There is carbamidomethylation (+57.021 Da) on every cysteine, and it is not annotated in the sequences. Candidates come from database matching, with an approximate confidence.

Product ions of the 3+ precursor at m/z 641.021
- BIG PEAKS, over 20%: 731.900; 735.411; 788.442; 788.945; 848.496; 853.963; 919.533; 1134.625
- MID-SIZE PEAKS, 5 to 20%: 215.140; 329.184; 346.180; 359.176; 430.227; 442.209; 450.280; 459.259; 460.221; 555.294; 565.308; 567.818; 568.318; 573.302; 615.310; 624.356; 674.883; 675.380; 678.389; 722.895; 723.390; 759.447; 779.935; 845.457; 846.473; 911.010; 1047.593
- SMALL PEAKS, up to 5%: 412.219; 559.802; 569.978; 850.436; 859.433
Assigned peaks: {"b2": 215.140, "b3": 346.180, "int(MIN)": 359.176, "int(TLSQ)": 430.227, "y3": 450.280, "b4": 459.259, "int(MINT)": 460.221, "b5-H2O": 555.294, "y4": 565.308, "y10^2": 567.818, "y10^2 isotope": 568.318, "b5": 573.302, "y11^2": 624.356, "y12^2": 674.883, "y12^2 isotope": 675.380, "y5": 678.389, "y13-H2O^2": 722.895, "y13-NH3^2": 723.390, "y13^2": 731.900, "y6": 735.411, "y14-NH3^2": 779.935, "y14^2": 788.442, "y14^2 isotope": 788.945, "y15-NH3^2": 845.457, "y7": 848.496, "y15^2": 853.963, "y8": 919.533, "y9": 1047.593, "y10": 1134.625}
ID: TLMINTLSQALGLDFKR
Match confidence: 0.99
PTMs: none
Formula: C85H145N23O25S
Theoretical neutral mass: 1920.0503 Da
Share of listed intensity explained: 91%
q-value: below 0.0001
Residues whose order the peaks leave open: T1-L2, F15-R17

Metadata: Species: Flavobacterium sp. F52. Sample details: material: whole cells; medium: minimal A medium with glucose. The peptides come from proteins digested with trypsin. Measurements were performed with Orbitrap Fusion as the instrument.